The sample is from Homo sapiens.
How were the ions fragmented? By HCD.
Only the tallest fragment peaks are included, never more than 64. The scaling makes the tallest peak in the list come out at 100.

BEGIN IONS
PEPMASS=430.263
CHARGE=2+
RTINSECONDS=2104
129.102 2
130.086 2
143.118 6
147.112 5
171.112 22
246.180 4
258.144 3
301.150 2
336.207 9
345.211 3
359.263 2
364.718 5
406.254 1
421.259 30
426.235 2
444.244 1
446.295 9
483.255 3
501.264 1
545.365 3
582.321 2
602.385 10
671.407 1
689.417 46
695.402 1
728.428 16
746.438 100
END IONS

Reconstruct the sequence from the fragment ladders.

The precursor ion at m/z 430.263 carries charge 2+, so its neutral mass is 858.511 Da.

We read the y series from the C-terminus, starting from water plus a proton (19.018):
y1 147.112: +128.094 = K
y2 246.180: +99.068 = V
y3 359.263: +113.083 = L/I
y4 446.295: +87.032 = S
y5 545.365: +99.070 = V
y6 602.385: +57.020 = G
y7 689.417: +87.032 = S
y8 746.438: +57.021 = G
Subtract the last y ion from the whole peptide (MH+): 113.08 = L/I

b series | from N-terminus | start H+ (1.007):
b2 171.112: +170.105 = perhaps A + V, or G + L/I (order unknown)
b3 258.144: +87.032 = S
b ion 501.264: +243.120 = perhaps D + K, or G + W, or R + S (order unknown)
MH+ less water exceeds the last b ion by 340.24, corresponding to a gap that this step does not resolve

IGSGVSIVK, calculated mass 858.517 Da, is the peptide that was matched. Caveat: nothing in these steps tells L from I.

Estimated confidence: near certain
Peak assignments: 746.438 = y8, 689.417 = y7, 421.259 = precursor-H2O²⁺, 171.112 = b2, 728.428 = y8-H2O, 602.385 = y6, 336.207 = y7-H2O²⁺, 446.295 = y4, 143.118 = a2, 364.718 = y8-H2O²⁺, 147.112 = y1, 246.180 = y2, 545.365 = y5, 258.144 = b3, 345.211 = y7²⁺, 483.255 = b6-H2O, 130.086 = y1-NH3, 129.102 = y1-H2O, 359.263 = y3, 301.150 = internal GSGV, 695.402 = b8-H2O, 671.407 = y7-H2O, 501.264 = b6